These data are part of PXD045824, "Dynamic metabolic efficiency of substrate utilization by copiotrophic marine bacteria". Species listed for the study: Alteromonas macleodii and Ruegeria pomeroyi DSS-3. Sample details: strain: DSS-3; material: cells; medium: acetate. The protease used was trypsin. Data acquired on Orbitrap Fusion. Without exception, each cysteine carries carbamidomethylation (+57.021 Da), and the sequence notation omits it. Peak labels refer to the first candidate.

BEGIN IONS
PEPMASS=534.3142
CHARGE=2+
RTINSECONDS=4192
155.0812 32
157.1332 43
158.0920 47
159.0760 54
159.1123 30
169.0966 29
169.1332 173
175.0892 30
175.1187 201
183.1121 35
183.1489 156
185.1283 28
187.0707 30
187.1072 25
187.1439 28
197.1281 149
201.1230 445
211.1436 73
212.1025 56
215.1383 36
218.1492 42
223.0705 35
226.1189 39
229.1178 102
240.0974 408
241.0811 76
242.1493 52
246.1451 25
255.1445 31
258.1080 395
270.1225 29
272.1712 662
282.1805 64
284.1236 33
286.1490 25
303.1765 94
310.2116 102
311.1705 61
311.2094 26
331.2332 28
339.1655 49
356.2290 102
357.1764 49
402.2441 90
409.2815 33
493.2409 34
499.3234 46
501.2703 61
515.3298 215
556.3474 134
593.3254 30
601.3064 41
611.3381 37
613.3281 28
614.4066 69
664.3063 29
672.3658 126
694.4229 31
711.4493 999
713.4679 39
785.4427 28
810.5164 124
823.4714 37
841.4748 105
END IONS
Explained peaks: 175.1187 (y1 +R) | 303.1765 (y3 +AG) | 402.2441 (y4 +V) | 515.3298 (y5 +L) | 711.4493 (y7 +PV) | 356.2290 (y7++) | 810.5164 (y8 +V) | 258.1080 (b2 +EQ) | 357.1764 (b3 +V) | 158.0920 (y1-NH3) | 286.1490 (y3-NH3) | 694.4229 (y7-NH3) | 240.0974 (b2-H2O) | 241.0811 (b2-NH3) | 339.1655 (b3-H2O) | 169.1332 (int. VP-CO) | 197.1281 (int. VP) | 310.2116 (int. PVL) | 409.2815 (int. VPVL)
Call: EQVPVLVAGR (secure, 99%)
Mods: none
Chemical formula: C47H82N14O14
Mass error: +0.3 ppm
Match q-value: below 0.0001
Source protein: Phosphopentomutase (deoB, Q5LPC0)
Taxon: Ruegeria pomeroyi
Order not shown by the fragments: E1-Q2, P4-V5, A8-G9
Looks chimeric with: DIEGVGPALAK, 2+, precursor 535.30. Ions: 218.1492 (y2) | 229.1178 (b2) | 331.2332 (y3) | 499.3234 (y5) | 556.3474 (y6) | 841.4748 (y9)